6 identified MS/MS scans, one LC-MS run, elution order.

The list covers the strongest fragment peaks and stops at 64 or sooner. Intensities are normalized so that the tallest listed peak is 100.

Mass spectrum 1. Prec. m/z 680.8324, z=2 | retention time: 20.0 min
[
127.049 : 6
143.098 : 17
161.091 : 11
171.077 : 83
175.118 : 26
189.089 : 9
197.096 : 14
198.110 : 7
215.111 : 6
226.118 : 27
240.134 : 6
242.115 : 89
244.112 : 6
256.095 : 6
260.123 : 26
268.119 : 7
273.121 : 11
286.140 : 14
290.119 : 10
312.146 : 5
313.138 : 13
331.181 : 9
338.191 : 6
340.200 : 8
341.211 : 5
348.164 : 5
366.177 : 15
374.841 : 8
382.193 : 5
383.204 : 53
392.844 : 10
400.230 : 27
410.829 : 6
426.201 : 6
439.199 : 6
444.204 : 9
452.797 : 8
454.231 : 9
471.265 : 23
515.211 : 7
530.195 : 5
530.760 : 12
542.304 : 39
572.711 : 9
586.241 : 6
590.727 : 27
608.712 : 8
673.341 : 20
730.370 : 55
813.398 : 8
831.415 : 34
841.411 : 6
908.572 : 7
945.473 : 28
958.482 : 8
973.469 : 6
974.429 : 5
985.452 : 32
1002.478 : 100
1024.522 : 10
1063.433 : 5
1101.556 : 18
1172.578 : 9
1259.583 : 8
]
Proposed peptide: TSAVGNTGMAAPQR, probability 99%
Interpreted peaks:
161.091 → a2+
171.077 → b2-H2O+
175.118 → y1+
189.089 → b2+
226.118 → internal-PQ
240.134 → internal-AAP
242.115 → b3-H2O+
260.123 → b3+
273.121 → internal-GNT
290.119 → internal-TGM
383.204 → y3-NH3+
400.230 → y3+
471.265 → y4+
542.304 → y5+
673.341 → y6+
730.370 → y7+
813.398 → y8-H2O+
831.415 → y8+
945.473 → y9+
985.452 → y10-NH3+
1002.478 → y10+
1101.556 → y11+
1172.578 → y12+

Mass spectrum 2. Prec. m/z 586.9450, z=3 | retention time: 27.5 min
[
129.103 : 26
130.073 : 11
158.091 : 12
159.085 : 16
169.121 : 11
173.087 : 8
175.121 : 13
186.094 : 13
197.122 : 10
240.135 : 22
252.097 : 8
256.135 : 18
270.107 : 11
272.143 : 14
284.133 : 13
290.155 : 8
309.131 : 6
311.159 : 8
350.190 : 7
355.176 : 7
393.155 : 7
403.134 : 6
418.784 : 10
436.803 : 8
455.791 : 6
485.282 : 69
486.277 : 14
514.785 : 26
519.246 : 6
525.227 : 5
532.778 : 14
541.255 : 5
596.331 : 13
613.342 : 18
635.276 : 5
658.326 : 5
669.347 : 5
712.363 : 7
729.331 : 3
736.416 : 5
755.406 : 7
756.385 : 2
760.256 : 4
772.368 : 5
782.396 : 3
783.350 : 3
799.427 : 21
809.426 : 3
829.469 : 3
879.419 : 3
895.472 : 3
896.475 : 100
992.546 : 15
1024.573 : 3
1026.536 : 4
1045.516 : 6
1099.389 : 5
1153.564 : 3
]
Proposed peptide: DAM(ox)NASEKPWQPVNR, probability 90%
Interpreted peaks:
158.091 → y1-NH3+
175.121 → y1+
485.282 → y4+
613.342 → y5+
782.396 → y6-NH3+
799.427 → y6+
896.475 → y7+
1024.573 → y8+

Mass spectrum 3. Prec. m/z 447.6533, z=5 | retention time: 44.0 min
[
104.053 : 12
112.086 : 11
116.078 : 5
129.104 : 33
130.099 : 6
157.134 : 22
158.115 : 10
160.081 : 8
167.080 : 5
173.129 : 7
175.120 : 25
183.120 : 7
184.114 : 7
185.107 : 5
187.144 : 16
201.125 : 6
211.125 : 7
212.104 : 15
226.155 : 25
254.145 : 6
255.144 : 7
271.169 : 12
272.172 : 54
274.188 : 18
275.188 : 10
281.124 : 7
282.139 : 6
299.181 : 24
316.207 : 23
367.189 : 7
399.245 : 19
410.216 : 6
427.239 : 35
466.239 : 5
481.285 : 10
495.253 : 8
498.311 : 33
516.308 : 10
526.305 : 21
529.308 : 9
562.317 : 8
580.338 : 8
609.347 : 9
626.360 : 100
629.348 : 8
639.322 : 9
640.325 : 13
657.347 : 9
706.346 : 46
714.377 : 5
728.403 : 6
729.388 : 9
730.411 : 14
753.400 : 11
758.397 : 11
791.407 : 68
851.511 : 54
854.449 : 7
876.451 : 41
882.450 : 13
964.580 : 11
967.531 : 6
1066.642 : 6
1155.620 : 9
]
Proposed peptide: RAAQVMTPNSLTLPKPKEPR, probability 99%
Interpreted peaks:
104.053 → imm(M)
112.086 → imm(R-NH3)
175.120 → y1+
255.144 → y2-NH3+
272.172 → y2+
299.181 → b3+
399.245 → a4+
410.216 → b4-NH3+
427.239 → b4+
498.311 → a5+
526.305 → b5+
529.308 → y4+
626.360 → y5+
640.325 → b6-NH3+
657.347 → b6+
730.411 → y13-NH3++
758.397 → b7+
851.511 → y7+
964.580 → y8+

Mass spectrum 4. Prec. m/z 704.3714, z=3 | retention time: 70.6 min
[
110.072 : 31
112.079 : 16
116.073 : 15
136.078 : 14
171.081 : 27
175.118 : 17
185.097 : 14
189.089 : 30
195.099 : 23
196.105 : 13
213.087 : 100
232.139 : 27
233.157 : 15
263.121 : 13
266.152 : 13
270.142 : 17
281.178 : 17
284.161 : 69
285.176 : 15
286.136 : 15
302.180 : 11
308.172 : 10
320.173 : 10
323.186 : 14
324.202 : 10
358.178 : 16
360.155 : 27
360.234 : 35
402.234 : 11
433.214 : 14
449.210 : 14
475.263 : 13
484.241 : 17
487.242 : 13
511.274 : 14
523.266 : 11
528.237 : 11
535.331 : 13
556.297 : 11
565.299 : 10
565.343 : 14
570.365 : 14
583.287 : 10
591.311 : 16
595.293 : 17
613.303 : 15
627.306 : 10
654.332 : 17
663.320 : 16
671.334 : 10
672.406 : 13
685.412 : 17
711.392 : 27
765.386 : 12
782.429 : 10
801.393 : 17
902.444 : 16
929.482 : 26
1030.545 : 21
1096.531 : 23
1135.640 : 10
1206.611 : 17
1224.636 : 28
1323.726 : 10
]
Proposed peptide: STILPDFIGHTFAVHDGRK, probability 90%
Interpreted peaks:
110.072 → imm(H)
189.089 → b2+
284.161 → b3-H2O+
308.172 → internal-IGH
360.155 → internal-PDF
360.234 → y3+
475.263 → y4+
595.293 → y5-NH3+
711.392 → y6+
765.386 → y7-NH3+
782.429 → y7+
929.482 → y8+
1030.545 → y9+
1206.611 → y11-H2O+
1224.636 → y11+

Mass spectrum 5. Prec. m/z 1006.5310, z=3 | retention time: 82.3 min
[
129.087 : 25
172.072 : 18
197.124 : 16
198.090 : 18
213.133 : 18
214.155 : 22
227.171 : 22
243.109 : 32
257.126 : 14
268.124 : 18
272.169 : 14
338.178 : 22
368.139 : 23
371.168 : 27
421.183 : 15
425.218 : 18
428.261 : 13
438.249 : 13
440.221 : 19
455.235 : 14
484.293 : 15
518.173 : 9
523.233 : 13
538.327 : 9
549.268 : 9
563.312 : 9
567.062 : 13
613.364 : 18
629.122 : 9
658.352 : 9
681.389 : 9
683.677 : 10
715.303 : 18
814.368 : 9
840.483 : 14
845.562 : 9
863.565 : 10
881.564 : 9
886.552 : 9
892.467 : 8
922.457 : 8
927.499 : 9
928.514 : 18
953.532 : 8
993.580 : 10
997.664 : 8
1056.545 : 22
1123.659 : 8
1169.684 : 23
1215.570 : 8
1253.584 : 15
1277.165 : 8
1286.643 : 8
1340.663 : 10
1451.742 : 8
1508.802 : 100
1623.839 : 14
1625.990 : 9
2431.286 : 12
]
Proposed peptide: NGAQIIVVPTSWQDGPGKLEQWEVLPR, probability 90%
Interpreted peaks:
172.072 → b2+
243.109 → b3+
257.126 → internal-GAQ
272.169 → y2+
371.168 → b4+
613.364 → y5+
715.303 → internal-PTSWQD
927.499 → y7+
993.580 → b10+
1056.545 → y8+
1508.802 → y13+
1623.839 → y14+

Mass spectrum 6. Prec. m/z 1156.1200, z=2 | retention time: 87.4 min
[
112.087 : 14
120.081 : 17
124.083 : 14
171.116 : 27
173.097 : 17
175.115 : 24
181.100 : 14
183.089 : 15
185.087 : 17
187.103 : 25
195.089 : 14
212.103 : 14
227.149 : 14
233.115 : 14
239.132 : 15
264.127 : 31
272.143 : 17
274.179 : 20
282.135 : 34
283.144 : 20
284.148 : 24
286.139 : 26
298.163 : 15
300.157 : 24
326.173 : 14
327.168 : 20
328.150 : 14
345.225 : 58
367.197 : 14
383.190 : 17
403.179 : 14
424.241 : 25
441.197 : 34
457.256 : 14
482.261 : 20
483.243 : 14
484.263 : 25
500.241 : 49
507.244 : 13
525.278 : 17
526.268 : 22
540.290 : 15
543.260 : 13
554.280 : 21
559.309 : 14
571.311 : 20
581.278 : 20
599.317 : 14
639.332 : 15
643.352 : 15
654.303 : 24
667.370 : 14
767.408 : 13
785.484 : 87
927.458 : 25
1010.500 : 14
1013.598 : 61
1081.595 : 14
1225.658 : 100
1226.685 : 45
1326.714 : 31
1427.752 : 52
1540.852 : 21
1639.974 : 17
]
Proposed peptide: TAPTTAEVLTTPDLDIIVDAVR, probability 90%
Interpreted peaks:
112.087 → imm(R-NH3)
175.115 → y1+
286.139 → internal-VDA
345.225 → y3+
403.179 → internal-TTAE
441.197 → internal-PDLD
554.280 → internal-PDLDI
559.309 → y5+
654.303 → b7-H2O+
785.484 → y7+
1013.598 → y9+
1225.658 → y11+
1326.714 → y12+
1427.752 → y13+
1540.852 → y14+

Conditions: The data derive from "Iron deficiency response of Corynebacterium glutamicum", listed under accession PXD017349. Source organism: Corynebacterium glutamicum ATCC 13032. enzyme=trypsin. Recorded on TripleTOF 6600.